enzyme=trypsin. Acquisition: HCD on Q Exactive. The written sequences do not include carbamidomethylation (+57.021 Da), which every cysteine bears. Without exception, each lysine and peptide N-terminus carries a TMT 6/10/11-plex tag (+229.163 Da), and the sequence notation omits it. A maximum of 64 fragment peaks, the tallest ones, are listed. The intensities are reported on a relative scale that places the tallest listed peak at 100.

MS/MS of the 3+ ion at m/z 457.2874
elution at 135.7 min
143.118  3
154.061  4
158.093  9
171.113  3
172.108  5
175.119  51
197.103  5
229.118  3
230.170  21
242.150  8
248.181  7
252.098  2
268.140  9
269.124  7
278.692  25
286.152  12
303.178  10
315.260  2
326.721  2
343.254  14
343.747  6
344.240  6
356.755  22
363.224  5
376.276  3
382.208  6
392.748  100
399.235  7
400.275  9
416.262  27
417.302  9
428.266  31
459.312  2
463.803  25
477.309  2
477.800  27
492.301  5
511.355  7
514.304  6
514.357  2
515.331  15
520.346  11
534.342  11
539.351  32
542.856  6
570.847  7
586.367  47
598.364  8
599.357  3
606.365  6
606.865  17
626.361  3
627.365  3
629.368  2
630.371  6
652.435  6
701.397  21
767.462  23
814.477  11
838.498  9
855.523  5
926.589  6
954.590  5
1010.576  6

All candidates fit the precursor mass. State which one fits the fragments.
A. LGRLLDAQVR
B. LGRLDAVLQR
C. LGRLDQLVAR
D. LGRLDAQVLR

B
Matches (b and y ions) = 8 for A, 17 for B, 10 for C and 14 for D.

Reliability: 99%
Ion assignments:
143.118: internal-AV-CO
158.093: y1-NH3
171.113: internal-AV
175.119: y1
229.118: internal-LD
230.170: intact tag
242.150: internal-LQ
278.692: b3²⁺
286.152: y2-NH3
303.178: y2
315.260: a1
326.721: b4-NH3²⁺
343.254: b1
392.748: b5²⁺
399.235: y3-NH3
400.275: b2
416.262: y3
428.266: b6²⁺
477.800: b7²⁺
514.304: y9²⁺
515.331: y4
534.342: b8²⁺
539.351: b3-NH3
586.367: y5
652.435: b4-NH3
701.397: y6
767.462: b5-NH3
814.477: y7
838.498: b6-NH3
855.523: b6
954.590: b7
1010.576: y9-NH3